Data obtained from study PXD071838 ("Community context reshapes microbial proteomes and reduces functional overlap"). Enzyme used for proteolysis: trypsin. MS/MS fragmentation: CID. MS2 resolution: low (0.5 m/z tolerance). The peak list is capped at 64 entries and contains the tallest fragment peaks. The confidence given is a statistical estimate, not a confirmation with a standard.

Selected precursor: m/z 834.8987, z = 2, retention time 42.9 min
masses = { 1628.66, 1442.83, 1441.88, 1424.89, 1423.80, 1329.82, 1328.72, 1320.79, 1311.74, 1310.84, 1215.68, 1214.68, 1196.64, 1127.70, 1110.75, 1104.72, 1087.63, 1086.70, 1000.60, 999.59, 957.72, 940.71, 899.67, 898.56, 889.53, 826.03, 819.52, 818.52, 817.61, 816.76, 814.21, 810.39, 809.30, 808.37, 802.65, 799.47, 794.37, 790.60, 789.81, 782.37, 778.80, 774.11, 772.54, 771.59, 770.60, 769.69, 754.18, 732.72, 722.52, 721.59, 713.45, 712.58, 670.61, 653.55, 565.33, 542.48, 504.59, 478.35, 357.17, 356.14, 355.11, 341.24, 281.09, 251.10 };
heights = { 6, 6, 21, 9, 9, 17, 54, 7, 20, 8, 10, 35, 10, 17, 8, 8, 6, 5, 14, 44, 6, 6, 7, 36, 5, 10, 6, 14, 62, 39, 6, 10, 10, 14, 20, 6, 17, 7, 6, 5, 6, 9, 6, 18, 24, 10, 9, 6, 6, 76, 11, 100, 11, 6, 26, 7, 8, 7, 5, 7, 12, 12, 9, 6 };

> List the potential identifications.
NIINSQTWM[+15.9949]SETTK (99%)

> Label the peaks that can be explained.
y6 712.58
y12++ 721.59
y11 1328.72
y8 999.59
y7 898.56
y10 1214.68
y5 565.33
y12 1441.88
y11-NH3 1311.74
b7 771.59
y9 1127.70
y11 iso1 1329.82
y8 iso1 1000.60
b3 341.24
b6 670.61
y6 iso1 713.45
p-H2O++ 826.03
y10-H2O 1196.64
y10 iso1 1215.68
y12-H2O 1423.80
b9 1104.72
y11-H2O 1310.84
y9-NH3 1110.75
b5 542.48
y4 478.35
b11 1320.79
y7 iso1 899.67
b6-NH3 653.55
b8 957.72
y12 iso1 1442.83
b8-NH3 940.71
b9-NH3 1087.63
b7 iso1 772.54
b9-H2O 1086.70

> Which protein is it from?
Putative endopeptidase (SAMN02745229_03745, A0A1M6EM26, Butyrivibrio fibrisolvens), residues 402 to 415.

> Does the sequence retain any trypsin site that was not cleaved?
None.